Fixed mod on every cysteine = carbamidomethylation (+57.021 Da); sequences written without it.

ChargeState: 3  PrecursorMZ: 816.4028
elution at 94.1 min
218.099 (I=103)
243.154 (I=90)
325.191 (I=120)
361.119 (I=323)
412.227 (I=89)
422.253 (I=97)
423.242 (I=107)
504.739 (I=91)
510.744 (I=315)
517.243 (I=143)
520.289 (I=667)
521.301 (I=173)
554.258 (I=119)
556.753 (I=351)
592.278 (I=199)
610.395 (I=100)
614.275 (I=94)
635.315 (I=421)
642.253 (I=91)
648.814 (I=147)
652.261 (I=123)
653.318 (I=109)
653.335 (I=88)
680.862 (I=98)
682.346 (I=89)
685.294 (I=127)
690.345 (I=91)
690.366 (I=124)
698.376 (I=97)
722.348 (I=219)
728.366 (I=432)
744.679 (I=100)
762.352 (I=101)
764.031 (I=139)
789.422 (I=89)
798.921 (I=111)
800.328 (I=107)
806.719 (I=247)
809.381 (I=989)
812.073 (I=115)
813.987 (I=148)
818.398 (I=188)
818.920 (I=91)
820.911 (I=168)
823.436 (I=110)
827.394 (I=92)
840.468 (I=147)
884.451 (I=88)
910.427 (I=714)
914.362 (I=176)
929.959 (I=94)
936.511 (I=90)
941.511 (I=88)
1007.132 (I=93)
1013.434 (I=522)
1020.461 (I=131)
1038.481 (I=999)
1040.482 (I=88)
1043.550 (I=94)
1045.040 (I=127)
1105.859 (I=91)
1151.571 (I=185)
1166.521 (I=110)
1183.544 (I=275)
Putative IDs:
#1 NMDPLNDNVVALLQTSSDPFTR [99%]
Elemental formula: C104H167N29O37S; Calculated mass: 2446.1798 Da; Error: +2.7 ppm; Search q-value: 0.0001; Order taken from the database: N1-D3, P4-N6, V10-A11, F20-R22
What each peak is: 218.10: a2; 361.12: b3; 423.24: y3; 510.74: y9-H2O²⁺; 520.29: y4; 554.26: int. PLNDN; 635.32: y5; 685.29: b6; 722.35: y6; 800.33: b7; 809.38: y7; 910.43: y8; 914.36: b8; 929.96: y17-H2O²⁺; 1013.43: b9; 1038.48: y9; 1151.57: y10; 1166.52: b11-NH3; 1183.54: b11

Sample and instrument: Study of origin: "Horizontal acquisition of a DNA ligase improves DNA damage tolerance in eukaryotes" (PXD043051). Taxon: Adineta vaga. Digestion was done with trypsin. The instrument used was timsTOF Pro.